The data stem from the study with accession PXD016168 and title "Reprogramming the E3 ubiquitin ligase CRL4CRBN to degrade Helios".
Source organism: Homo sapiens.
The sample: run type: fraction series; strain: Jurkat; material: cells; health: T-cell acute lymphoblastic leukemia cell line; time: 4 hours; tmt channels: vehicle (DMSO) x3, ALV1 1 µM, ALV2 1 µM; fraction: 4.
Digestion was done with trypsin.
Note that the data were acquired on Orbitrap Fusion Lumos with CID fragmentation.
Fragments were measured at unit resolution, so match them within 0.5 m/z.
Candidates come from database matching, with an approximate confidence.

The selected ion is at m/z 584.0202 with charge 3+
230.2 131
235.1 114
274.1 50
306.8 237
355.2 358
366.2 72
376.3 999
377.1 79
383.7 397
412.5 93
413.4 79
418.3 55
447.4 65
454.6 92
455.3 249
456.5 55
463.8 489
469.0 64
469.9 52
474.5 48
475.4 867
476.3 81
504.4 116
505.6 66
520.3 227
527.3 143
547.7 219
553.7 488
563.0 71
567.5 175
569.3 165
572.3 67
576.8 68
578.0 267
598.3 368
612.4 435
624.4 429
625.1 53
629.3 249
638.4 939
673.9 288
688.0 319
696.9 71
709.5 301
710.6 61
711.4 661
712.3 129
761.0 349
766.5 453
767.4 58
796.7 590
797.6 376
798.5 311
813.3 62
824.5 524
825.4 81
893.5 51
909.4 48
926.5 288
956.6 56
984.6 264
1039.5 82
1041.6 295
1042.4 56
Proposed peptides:
1. [TMT6plex]-PTVALLC[Carbamidomethyl]GPHVK[TMT6plex], very strong, 99%
Calculated mass: 1749.0377 Da
Mass error: +0.6 ppm
From protein: Enhancer of mRNA-decapping protein 3 (EDC3, Q96F86)
Protein positions: 335-346
Taxon: Homo sapiens
Neutral mass: 1749.039 Da
Stretches of unproven order: P1-V3
Ion assignments: 306.8 [y3^2+]; 355.2 [y4^2+]; 376.3 [y1]; 377.1 [y1 isotope]; 383.7 [y5^2+]; 463.8 [y6^2+]; 475.4 [y2]; 476.3 [y2 isotope]; 520.3 [y7^2+]; 527.3 [b3]; 576.8 [y8^2+]; 578.0 [precursor-H2O^3+]; 598.3 [b4]; 612.4 [y3]; 629.3 [b10-H2O^2+]; 638.4 [b10^2+]; 688.0 [b11^2+]; 709.5 [y4]; 710.6 [y4 isotope]; 711.4 [b5]; 766.5 [y5]; 767.4 [y5 isotope]; 824.5 [b6]; 825.4 [b6 isotope]; 909.4 [y6-NH3]; 926.5 [y6]; 984.6 [b7]; 1039.5 [y7]; 1041.6 [b8]; 1042.4 [b8 isotope]